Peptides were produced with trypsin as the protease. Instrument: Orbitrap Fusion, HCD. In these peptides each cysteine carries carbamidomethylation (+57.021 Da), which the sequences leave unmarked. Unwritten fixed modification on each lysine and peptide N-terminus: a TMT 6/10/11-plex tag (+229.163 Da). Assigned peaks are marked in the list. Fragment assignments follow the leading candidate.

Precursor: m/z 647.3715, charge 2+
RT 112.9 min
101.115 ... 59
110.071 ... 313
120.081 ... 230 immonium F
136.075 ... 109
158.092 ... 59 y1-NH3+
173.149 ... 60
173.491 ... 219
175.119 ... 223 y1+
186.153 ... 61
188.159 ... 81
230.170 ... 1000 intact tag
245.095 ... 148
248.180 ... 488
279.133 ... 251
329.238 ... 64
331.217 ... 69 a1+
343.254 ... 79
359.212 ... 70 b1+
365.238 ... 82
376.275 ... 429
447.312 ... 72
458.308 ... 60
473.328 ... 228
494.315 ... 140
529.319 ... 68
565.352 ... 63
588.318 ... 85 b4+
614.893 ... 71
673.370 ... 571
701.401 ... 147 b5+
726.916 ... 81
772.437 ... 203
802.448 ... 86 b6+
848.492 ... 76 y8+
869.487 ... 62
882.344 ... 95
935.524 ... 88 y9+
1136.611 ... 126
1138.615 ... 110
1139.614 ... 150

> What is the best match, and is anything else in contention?
1. ESAALTFLGR	99%

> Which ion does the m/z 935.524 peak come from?
Ion: y9+. m/z: 935.524. Corresponds to the last 9 residues (SAALTFLGR), charge 1+.